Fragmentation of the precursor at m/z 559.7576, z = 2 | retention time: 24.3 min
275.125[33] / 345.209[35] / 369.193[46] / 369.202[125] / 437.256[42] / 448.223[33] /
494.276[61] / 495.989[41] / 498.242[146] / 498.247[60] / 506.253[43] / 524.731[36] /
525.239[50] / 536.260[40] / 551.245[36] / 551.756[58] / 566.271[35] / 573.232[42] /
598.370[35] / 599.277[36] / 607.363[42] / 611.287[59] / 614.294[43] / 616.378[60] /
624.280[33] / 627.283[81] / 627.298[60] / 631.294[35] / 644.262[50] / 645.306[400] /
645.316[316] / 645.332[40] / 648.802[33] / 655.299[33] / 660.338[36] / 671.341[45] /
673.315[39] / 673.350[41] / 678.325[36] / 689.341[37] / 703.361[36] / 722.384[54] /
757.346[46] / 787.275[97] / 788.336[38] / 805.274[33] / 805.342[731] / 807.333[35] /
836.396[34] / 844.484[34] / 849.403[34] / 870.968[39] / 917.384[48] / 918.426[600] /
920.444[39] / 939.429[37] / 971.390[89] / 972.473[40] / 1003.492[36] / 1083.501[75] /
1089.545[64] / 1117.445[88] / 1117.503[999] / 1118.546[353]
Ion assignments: 369.202 = y3; 498.242 = y4; 645.306 = y5; 805.342 = y6; 918.426 = y7; 807.333 = b7; 627.298 = y5-18; 551.245 = precursor-17^2+
Peptide: AELC[Carbamidomethyl]FEGHR
Certainty: 99%
Calculated mass: 1117.4975 Da
Error: +2.8 ppm
Bond coverage: 6 of 8
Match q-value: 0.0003
Neutral mass: 1117.501 Da

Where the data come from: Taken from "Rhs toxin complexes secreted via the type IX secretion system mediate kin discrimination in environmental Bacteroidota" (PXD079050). Species: Chryseobacterium nematophagum. Sample details: material: culture supernatant (secreted proteins); time: overnight culture; extract: TCA precipitation. Digestion of the proteins employed trypsin. Run on timsTOF HT.